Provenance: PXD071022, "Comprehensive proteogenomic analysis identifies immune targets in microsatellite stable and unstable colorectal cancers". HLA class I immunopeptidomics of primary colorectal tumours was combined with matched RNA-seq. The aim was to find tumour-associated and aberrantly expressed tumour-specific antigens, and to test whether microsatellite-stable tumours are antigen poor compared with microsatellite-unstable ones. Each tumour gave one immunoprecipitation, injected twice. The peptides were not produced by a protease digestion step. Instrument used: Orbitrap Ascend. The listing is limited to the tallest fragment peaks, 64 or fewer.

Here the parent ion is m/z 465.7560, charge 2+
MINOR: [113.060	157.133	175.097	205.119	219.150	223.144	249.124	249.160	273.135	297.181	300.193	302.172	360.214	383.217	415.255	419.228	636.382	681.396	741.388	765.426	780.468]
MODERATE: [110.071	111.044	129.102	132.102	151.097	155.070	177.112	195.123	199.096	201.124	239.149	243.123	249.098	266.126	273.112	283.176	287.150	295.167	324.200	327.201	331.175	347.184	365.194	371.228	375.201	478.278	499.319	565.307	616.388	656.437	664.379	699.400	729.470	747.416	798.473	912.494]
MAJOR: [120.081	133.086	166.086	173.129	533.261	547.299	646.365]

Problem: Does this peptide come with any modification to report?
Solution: No modification to report.

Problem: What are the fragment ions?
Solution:
* 166.086 = y1 +F
* 266.126 = b2 +HQ
* 365.194 = b3 +V
* 478.278 = b4 +I
* 565.307 = b5 +S
* 664.379 = b6 +V
* 765.426 = b7 +T
* 383.217 = b7²⁺
* 249.124 = y2-H2O
* 249.098 = b2-NH3
* 347.184 = b3-H2O
* 547.299 = b5-H2O
* 646.365 = b6-H2O
* 747.416 = b7-H2O
* 636.382 = a6
* 300.193 = internal-VIS
* 110.071 = imm H
* 120.081 = imm F

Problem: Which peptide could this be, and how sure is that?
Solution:
1. HQVISVTF (0.99)

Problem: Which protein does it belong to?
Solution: Spliceosome associated factor 3, U4/U6 recycling protein (SART3, Q15020), residues 396 to 403.